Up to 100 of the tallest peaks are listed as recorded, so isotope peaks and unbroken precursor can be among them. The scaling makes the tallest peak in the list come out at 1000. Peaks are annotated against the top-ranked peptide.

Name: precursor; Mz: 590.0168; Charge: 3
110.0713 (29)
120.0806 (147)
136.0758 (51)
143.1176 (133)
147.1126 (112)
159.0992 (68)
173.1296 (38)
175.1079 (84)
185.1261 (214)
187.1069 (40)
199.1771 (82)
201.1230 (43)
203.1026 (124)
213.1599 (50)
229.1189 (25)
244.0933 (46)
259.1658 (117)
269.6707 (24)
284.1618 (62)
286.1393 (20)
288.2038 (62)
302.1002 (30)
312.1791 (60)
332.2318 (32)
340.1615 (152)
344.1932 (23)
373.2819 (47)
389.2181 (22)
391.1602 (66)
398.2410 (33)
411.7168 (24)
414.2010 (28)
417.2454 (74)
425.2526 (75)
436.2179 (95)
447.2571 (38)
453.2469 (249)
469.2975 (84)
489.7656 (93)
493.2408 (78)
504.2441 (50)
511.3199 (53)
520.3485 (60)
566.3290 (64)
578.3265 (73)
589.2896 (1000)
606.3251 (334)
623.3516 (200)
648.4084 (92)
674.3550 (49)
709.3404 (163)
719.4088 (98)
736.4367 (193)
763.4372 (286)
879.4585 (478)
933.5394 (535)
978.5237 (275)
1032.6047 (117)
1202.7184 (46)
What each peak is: 147.1126 y1, 373.2819 y3, 520.3485 y4, 648.4084 y5, 763.4372 y6, 933.5394 y8, 1032.6047 y9, 1202.7184 y11, 340.1615 b4, 453.2469 b5, 566.3290 b6, 623.3516 b7, 736.4367 b8, 436.2179 b5-NH3, 606.3251 b7-NH3, 719.4088 b8-NH3, 425.2526 a5, 201.1230 internal ID-CO, 213.1599 internal LV, 229.1189 internal ID, 244.0933 internal DQ, 286.1393 internal GID, 389.2181 internal QFL, 391.1602 internal DQF, 398.2410 internal GNII, 414.2010 internal GIDQ, 504.2441 internal IDQF, 120.0806 Imm-F
Proposed peptide: PAGNIIGLVGIDQFLLK
Estimated probability: 0.99
PTMs: none
Chemical formula: C83H138N20O22
Calculated mass: 1767.0295 Da
Error: -0.5 ppm
Bond coverage: 11 of 16
Precursor neutral mass: 1767.029 Da
Specificity: one end was not made by the enzyme

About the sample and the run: Digestion: trypsin.